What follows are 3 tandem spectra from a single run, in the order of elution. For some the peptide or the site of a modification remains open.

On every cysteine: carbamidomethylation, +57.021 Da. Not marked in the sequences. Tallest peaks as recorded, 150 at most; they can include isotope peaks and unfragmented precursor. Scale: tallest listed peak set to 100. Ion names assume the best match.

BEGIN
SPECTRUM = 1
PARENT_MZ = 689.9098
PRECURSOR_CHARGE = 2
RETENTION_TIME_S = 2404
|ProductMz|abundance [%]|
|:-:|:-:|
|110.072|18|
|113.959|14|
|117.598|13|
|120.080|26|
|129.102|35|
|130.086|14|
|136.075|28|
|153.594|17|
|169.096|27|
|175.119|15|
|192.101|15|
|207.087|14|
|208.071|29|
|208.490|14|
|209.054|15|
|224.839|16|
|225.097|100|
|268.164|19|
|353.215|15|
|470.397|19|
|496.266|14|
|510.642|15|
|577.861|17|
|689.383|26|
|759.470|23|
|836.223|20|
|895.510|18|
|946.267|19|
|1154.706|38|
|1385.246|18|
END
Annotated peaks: no assignments
Proposed peptide: unassigned

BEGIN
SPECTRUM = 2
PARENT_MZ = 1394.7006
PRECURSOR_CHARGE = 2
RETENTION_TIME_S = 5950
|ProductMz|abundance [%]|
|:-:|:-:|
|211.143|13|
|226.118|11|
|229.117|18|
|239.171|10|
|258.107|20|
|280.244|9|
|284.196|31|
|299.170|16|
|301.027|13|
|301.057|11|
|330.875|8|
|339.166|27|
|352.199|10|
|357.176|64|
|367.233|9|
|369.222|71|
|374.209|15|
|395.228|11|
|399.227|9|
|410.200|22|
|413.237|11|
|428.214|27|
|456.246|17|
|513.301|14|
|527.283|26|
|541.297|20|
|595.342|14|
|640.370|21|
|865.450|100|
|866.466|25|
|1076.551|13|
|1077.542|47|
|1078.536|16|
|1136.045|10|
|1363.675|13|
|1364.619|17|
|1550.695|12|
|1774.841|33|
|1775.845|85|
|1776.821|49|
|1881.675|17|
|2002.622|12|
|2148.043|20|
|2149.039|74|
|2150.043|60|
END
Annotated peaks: no assignments
Proposed peptide: no reliable match

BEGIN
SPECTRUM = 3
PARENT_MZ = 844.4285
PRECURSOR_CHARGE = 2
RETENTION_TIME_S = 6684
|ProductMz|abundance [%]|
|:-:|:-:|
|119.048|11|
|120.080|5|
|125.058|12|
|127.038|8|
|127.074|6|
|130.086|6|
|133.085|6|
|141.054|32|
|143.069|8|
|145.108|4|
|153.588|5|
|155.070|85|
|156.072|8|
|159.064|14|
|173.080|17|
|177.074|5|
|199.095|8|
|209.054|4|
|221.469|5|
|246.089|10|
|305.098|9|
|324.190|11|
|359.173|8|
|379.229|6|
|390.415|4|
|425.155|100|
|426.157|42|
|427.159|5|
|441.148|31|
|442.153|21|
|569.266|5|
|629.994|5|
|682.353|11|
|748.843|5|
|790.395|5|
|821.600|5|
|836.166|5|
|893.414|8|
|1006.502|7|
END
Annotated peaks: b_6 (682.353), b_3 (324.190), y_8 (893.414), y_9 (1006.502), y_1-NH3 (130.086), b_5 (569.266)
Proposed peptide: (-17.03)-QVLMNLILNAMDAMK
Confidence in the match: fairly confident
Modifications: cyclisation to pyroglutamate on the N-terminus
Formula: C73H126N18O21S3

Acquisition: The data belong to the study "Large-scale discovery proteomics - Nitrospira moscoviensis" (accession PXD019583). Derived from Nitrospira moscoviensis. Sample details: run type: fraction series; strain: M-1; genome: NZ_CP011801.1; material: cells; medium: NOB mineral salts medium with nitrite; setting: membrane bioreactor, steady state; extract: soluble protein fraction, high pH reversed-phase fractionated; fraction: high pH fraction 8. Proteins were cut into peptides with trypsin. Acquisition instrument: Q Exactive.